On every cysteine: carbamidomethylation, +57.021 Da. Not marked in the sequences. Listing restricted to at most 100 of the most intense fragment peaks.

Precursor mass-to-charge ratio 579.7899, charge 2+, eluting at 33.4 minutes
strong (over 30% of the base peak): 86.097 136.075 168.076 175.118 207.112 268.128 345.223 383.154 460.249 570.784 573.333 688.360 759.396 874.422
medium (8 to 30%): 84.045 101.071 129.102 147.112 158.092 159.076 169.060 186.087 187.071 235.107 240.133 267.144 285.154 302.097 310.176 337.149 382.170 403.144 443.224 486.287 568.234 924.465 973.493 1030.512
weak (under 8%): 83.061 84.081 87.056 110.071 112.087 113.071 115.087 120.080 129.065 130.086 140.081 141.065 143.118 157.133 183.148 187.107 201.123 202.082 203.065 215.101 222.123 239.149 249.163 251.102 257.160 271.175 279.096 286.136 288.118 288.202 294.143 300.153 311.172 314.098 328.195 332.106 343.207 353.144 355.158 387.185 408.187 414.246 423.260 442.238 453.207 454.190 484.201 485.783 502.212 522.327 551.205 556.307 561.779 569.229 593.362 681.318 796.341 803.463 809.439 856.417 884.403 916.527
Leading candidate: AYDSEAVLYK
Confidence: 0.99
Calculated monoisotopic mass: 1157.5605 Da
Explained intensity: 26%
Backbone bonds with an ion: 7 of 9
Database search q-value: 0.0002
Protein: TNase-like domain-containing protein (PHATRDRAFT_50440, B7GE46)
Peak annotations: y1 (147.112); y2 (310.176); y3 (423.260); y4 (522.327); y5 (593.362); y7 (809.439); y8 (924.465); b2 (235.107); y1-H2O (129.102); y1-NH3 (130.086); a2 (207.112); p-H2O^2 (570.784); internal-SEA (288.118); internal-EAV (300.153); internal-DSE-H2O (314.098); internal-DSE (332.106); internal-SEAV (387.185); internal-DSEA (403.144); immonium E-H2O (84.045); immonium K-NH3 (84.081); immonium L/I (86.097); immonium Y (136.075)

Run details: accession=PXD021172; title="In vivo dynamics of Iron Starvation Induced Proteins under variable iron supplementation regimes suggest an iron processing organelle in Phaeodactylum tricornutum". Sampled organism(s): Phaeodactylum tricornutum. Recorded for this sample: material: cells. Protease used: trypsin. These spectra were measured on Q Exactive Plus.